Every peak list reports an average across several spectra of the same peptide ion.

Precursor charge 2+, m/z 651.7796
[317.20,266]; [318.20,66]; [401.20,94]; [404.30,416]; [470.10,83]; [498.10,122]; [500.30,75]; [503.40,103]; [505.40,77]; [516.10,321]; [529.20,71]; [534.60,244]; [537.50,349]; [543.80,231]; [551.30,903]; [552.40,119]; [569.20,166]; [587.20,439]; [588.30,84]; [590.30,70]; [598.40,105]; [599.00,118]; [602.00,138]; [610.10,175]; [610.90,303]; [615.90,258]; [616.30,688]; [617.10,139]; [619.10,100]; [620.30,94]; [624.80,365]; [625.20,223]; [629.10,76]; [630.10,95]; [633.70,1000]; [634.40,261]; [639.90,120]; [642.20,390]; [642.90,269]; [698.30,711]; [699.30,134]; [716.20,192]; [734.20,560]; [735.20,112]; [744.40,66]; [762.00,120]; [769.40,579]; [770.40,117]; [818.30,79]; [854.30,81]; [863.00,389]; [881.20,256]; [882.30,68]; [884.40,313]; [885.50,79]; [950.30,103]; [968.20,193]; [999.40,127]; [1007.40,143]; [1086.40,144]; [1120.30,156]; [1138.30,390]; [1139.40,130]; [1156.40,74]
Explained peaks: 317.20: y3, 401.20: b4-H2O, 404.30: y4, 500.30: y9++, 516.10: b5-H2O, 543.80: y10++, 551.30: y5, 552.40: y5 13C, 587.20: y11++ or b6-H2O, 642.90: precursor-H2O++, 698.30: y6, 699.30: y6 13C, 734.20: b7-H2O, 735.20: b7-H2O 13C, 769.40: y7, 770.40: y7 13C, 881.20: b8-H2O, 884.40: y8, 885.50: y8 13C, 999.40: y9, 1086.40: y10, 1156.40: b11
Best hit: ESSDDAM[Oxidation]FSGLK
Reliability: very high, 99%
Modified residues: oxidation on M7
Cleavages seen: 9 of 11
From protein: Uncharacterized protein C458.02c (SPAC458.02c, Q9P3W6)
Taxon: Schizosaccharomyces pombe

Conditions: Sampled organism(s): Schizosaccharomyces pombe. Method used for fragmentation: CID. Low-resolution MS/MS; allow 0.5 m/z on fragment masses.